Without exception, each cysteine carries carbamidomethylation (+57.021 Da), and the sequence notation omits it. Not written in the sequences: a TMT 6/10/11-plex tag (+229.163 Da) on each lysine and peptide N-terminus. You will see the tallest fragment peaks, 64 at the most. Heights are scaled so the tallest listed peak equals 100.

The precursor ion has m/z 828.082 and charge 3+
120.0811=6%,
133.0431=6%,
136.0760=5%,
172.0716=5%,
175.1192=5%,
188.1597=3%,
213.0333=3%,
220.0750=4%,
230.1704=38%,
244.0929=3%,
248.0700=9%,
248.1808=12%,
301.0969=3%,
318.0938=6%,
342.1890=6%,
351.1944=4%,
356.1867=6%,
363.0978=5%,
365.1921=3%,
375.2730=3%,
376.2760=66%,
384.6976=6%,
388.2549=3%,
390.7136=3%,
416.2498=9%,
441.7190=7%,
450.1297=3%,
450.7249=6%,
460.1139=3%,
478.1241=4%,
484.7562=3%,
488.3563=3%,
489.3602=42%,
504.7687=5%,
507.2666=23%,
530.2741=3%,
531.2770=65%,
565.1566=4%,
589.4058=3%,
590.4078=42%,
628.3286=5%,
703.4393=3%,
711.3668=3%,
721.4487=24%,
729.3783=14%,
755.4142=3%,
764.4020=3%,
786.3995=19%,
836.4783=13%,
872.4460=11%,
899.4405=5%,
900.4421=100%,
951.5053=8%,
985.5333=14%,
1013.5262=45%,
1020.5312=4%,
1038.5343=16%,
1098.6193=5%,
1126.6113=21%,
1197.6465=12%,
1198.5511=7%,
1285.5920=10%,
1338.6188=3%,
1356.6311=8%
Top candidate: WDPTGNLLASCSDDMTLK
Est. probability: 99%
Modified residues: only the fixed ones
Calculated mass: 2481.2285 Da
Bond coverage: 16 of 17
Protein match: F-box-like/WD repeat-containing protein TBL1XR1 (TBL1XR1, Q9BZK7)
Organism: Homo sapiens
Neutral mass: 2481.224 Da
Order not shown by the fragments: S10-C11
Peak assignments:
120.0811=6% unknown,
133.0431=6% immonium C(cam),
136.0760=5% unknown,
172.0716=5% internal GN,
175.1192=5% unknown,
188.1597=3% unknown,
213.0333=3% unknown,
220.0750=4% internal SC-CO,
230.1704=38% intact tag,
244.0929=3% unknown,
248.0700=9% internal SC,
248.1808=12% unknown,
301.0969=3% unknown,
318.0938=6% internal SDD,
342.1890=6% unknown,
351.1944=4% unknown,
356.1867=6% unknown,
363.0978=5% internal CSD,
365.1921=3% unknown,
375.2730=3% unknown,
376.2760=66% y1+,
384.6976=6% unknown,
388.2549=3% a1+,
390.7136=3% unknown,
416.2498=9% b1+,
441.7190=7% unknown,
450.1297=3% internal SCSD,
450.7249=6% unknown,
460.1139=3% unknown,
478.1241=4% internal CSDD,
484.7562=3% unknown,
488.3563=3% unknown,
489.3602=42% y2+,
504.7687=5% unknown,
507.2666=23% unknown,
530.2741=3% unknown,
531.2770=65% b2+,
565.1566=4% unknown,
589.4058=3% unknown,
590.4078=42% y3+,
628.3286=5% b3+,
703.4393=3% y4-H2O+,
711.3668=3% b4-H2O+,
721.4487=24% y4+,
729.3783=14% b4+,
755.4142=3% unknown,
764.4020=3% unknown,
786.3995=19% b5+,
836.4783=13% y5+,
872.4460=11% a6+,
899.4405=5% unknown,
900.4421=100% b6+,
951.5053=8% y6+,
985.5333=14% a7+,
1013.5262=45% b7+,
1020.5312=4% y7-H2O+,
1038.5343=16% y7+,
1098.6193=5% a8+,
1126.6113=21% b8+,
1197.6465=12% b9+,
1198.5511=7% unknown,
1285.5920=10% y9+,
1338.6188=3% y10-H2O+,
1356.6311=8% y10+

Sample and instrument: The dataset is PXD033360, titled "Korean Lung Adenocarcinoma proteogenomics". Source species: Homo sapiens. The sample: material: lung tissue; clinical group: never-smoker lung adenocarcinoma without EGFR or ALK alteration; extract: tryptic peptides, high-pH reversed-phase fraction, global proteome; fraction: 22. The peptides result from digestion with trypsin. Setup: Q Exactive, HCD.